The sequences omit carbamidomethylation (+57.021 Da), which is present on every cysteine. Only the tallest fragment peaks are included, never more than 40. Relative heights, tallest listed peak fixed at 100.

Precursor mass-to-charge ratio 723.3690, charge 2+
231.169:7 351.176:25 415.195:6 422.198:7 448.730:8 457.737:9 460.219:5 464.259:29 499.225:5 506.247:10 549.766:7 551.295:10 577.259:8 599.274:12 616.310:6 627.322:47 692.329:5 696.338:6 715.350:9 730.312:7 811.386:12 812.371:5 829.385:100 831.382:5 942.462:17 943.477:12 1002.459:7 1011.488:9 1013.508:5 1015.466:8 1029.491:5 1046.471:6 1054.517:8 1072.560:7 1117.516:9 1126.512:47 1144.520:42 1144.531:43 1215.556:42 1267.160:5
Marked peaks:
  231.17 y2 +LV
  351.18 b3 +VNH
  464.26 b4 +L
  627.32 b5 +Y
  829.39 b7 +SD
  415.20 b7^2
  942.46 b8 +L
  1029.49 b9 +S
  1144.53 b10 +D
  1215.56 b11 +A
  696.34 b6-H2O
  1011.49 b9-H2O
  506.25 b9-H2O^2
  1126.51 b10-H2O
  599.27 b11-H2O^2
Top hit: VNHLYSDLSDALV
How sure: firm
Formula: C64H100N16O22
Precursor mass error: +2.5 ppm
Intensity explained: 65%
Bond coverage: 8 of 12
Protein match: Plastin-2 (Lcp1, Q61233)
Location: 413-425
Protein's organism: Mus musculus
Peptide ends: one end was not made by the enzyme
Order not fixed by the main ion series: V1-H3, S6-D7, L12-V13

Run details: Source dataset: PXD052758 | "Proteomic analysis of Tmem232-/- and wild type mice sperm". Species sampled: Mus musculus. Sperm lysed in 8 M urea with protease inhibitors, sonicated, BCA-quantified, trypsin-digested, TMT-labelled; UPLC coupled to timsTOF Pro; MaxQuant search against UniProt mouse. The sample: material: sperm from caudal epididymis; time: 8 weeks old; multiplexed genotypes: Tmem232 knockout and wild type. Proteolysis was carried out with trypsin. What were the spectra measured on? timsTOF Pro. The software merged each recognised isotope cluster into one peak at charge 1.